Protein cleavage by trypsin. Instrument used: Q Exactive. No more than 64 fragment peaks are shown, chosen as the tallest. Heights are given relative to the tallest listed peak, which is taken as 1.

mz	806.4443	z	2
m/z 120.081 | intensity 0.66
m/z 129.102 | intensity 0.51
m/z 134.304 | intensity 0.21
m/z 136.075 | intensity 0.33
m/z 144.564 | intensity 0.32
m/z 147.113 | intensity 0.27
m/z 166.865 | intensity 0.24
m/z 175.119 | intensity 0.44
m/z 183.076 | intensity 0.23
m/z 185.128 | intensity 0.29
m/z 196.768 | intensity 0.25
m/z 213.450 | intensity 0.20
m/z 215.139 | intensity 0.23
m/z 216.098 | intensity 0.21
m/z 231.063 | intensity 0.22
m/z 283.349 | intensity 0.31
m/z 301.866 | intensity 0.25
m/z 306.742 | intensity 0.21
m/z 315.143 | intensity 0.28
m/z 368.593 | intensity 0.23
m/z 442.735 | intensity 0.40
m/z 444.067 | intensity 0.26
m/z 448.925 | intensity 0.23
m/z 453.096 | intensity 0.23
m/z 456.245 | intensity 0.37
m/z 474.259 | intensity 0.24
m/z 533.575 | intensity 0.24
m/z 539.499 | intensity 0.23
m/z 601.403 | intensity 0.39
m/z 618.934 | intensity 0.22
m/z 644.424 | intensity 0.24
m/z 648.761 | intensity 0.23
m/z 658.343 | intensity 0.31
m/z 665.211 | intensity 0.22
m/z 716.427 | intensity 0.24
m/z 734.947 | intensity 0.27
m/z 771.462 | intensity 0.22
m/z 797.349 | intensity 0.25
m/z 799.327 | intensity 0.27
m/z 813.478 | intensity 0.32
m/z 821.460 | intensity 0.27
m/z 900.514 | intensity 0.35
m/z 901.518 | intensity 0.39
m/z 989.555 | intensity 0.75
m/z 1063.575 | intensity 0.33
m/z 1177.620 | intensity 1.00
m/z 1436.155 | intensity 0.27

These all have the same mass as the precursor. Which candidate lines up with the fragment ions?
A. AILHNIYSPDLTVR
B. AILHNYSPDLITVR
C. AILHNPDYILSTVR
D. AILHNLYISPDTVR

It's B: AILHNYSPDLITVR. Matched b and y ions per candidate: 4 for A, 8 for B, 4 for C and 4 for D.

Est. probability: 99%
Peak labels:
Imm-Y	136.075
y1	175.119
b2	185.128
y5	601.403
y6	716.427
y7	813.478
y8	900.514
y8 M+1	901.518
y9	1063.575
y10	1177.620